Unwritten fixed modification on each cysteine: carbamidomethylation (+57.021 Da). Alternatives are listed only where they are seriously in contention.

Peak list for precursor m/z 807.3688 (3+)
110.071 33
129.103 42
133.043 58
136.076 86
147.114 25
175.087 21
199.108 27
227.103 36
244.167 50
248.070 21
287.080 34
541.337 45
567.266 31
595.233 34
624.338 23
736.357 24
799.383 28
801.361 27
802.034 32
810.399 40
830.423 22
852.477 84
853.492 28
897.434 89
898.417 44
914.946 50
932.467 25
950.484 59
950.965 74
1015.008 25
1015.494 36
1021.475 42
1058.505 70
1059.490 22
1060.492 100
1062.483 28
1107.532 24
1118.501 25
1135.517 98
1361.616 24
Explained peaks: y1 = 147.114; y2 = 244.167; y5 = 541.337; y8 = 852.477; y17²⁺ = 914.946; y18²⁺ = 950.484; y19²⁺ = 1015.008; y20²⁺ = 1058.505; y1-H2O = 129.103; b3-H2O = 287.080; prec-H2O³⁺ = 801.361; immonium H = 110.071; immonium C(cam) = 133.043
Hits: {"GSCSEAGSFTTHCSVPDVPLSPK": "fairly confident"}
Modifications: only the fixed ones
Theoretical neutral mass: 2419.0784 Da
Precursor mass error: +2.5 ppm
Matched intensity: 36%
Bond coverage: 8 of 22
Precursor neutral mass: 2419.085 Da
Stretches of unproven order: G1-C3, G7-V15, P16-V18, P19-S21

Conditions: The sample was taken from Scophthalmus maximus. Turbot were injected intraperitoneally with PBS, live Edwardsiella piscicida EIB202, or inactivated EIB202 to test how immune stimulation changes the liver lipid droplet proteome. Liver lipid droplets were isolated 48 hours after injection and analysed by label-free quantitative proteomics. Conditions of this sample: material: liver lipid droplets; time: 48 hours post-injection; treatment: PBS injection (control). Protease used: trypsin. Fragment spectra were generated by HCD and measured on Q Exactive HF.